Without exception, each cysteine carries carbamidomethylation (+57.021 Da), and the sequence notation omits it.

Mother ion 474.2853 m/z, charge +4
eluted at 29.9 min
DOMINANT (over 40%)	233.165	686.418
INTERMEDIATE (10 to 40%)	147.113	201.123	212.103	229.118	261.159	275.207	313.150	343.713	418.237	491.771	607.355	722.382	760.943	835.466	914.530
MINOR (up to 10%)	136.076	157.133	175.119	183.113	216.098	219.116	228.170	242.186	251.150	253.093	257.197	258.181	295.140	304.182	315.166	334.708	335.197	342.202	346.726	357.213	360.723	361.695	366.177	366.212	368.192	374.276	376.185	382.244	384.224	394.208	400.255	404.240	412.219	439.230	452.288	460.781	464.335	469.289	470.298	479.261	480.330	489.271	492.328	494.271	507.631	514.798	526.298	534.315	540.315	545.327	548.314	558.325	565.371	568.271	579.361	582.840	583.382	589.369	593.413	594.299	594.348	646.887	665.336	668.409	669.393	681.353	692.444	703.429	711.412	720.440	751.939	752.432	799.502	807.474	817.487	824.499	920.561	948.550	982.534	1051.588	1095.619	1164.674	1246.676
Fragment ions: 147.113 y1 +K, 275.207 y2 +K, 374.276 y3 +V, 589.369 y5 +NT, 686.418 y6 +P, 343.713 y6++, 799.502 y7 +I, 400.255 y7++, 914.530 y8 +D, 1051.588 y9 +H, 526.298 y9++, 1164.674 y10 +L, 582.840 y10++, 646.887 y11++ +K, 703.429 y12++ +L, 469.289 y12+++, 760.943 y13++ +D, 507.631 y13+++, 817.487 y14++ +L, 545.327 y14+++, 594.348 y15+++ +F, 261.159 b2 +IF, 489.271 b4 +LD, 1095.619 b9, 548.314 b9++, 257.197 y2-H2O, 258.181 y2-NH3, 668.409 y6-H2O, 669.393 y6-NH3, 334.708 y6-H2O++, 335.197 y6-NH3++, 751.939 y13-H2O++, 752.432 y13-NH3++, 357.213 b6-NH3++, 233.165 a2, 183.113 internal TV-H2O, 201.123 internal TV, 212.103 internal PN, 216.098 internal NT, 228.170 internal VK, 229.118 internal LD, 242.186 internal LK, 251.150 internal LH, 253.093 internal HD, 295.140 internal PNT-H2O, 313.150 internal PNT, 315.166 internal NTV, 342.202 internal LDL, 366.177 internal LHD, 376.185 internal FLD, 412.219 internal PNTV, 470.298 internal LDLK, 479.261 internal LHDI, 492.328 internal LKLH, 494.271 internal KLHD, 540.315 internal PNTVK
Proposed sequence: IFLDLKLHDIPNTVKK
Est. probability: 0.99
Runners-up: none in contention
Calculated mass: 1893.1088 Da; Mass error: +1.8 ppm; Share of listed intensity explained: 72%; Bond coverage: 14 of 15; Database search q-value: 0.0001; From protein: Orotidine 5'-phosphate decarboxylase (pyrF, C7GD17); Protein positions: 56-71; Protein's organism: Roseburia intestinalis; Precursor neutral mass: 1893.112 Da; Order not shown by the fragments: N12-T13
Probably mixed in: LRPILM(ox)LETYR/3 at m/z 474.27, with 175.119 y1, 439.230 y3, 480.330 b4, 568.271 y4, 593.413 b5, 681.353 y5

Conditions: Sampled organism(s): Roseburia intestinalis L1-82. Recorded for this sample: strain: L1-82; genome: PRJNA30005; medium: YCFA with 0.5% glucose; time: mid-exponential phase. The digesting enzyme was trypsin. Peptides were fragmented with HCD and the spectra were recorded on Q Exactive.